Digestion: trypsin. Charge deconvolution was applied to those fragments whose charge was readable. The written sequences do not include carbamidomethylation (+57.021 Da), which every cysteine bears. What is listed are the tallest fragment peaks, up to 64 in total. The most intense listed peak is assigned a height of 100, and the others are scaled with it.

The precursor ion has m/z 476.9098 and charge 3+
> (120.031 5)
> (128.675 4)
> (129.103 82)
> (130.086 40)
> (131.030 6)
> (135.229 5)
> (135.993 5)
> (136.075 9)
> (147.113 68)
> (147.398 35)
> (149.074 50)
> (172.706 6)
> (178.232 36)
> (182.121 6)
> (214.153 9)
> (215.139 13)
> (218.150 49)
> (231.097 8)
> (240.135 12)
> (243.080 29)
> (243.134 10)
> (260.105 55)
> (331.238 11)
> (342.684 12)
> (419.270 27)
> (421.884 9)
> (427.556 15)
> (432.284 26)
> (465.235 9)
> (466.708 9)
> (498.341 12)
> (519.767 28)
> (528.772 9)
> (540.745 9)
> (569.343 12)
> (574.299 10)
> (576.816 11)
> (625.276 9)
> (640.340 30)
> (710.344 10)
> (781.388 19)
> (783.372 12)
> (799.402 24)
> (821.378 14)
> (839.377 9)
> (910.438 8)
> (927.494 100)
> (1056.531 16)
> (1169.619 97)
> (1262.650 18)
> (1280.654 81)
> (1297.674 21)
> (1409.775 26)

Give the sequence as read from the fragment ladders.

The precursor is at m/z 476.9098, its charge is 3+, and its neutral mass is 1427.708 Da.

The y series goes from the C-terminus, and its starting value is water plus a proton (19.018):
y1 147.113: +128.095 = K
y2 218.150: +71.037 = A
y3 331.238: +113.088 = L/I
y4 432.284: +101.046 = T
y5 569.343: +137.059 = H
y7 799.402: +230.059 = a mass that would fit D + D
y8 927.494: +128.092 = K
y9 1056.531: +129.037 = E
y10 1169.619: +113.088 = L/I
y11 1297.674: +128.055 = Q
From: last y ion; to: whole peptide (MH+); difference: 131.04 = M

That gives MQLEK<230.059>HTLAK; these steps do not settle the rest. Read L as L or I.

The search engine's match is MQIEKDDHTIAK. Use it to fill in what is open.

- DD: calculated 230.054, observed 230.059
Its calculated mass is 1427.708 Da, and the precursor gives 1427.708.

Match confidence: high
Assignments: {"y1-H2O": 129.103, "y1-NH3": 130.086, "y1": 147.113, "int(TI)": 215.139, "y2": 218.150, "b2-NH3": 243.080, "int(IE)": 243.134, "b2": 260.105, "y3": 331.238, "y6++": 342.684, "y4": 432.284, "y9-H2O++": 519.767, "y9++": 528.772, "b9-H2O++": 540.745, "y5": 569.343, "y11-H2O++": 640.340, "y7-H2O": 781.388, "y7": 799.402, "y8": 927.494, "y9": 1056.531, "y10": 1169.619, "y11-NH3": 1280.654, "y11": 1297.674}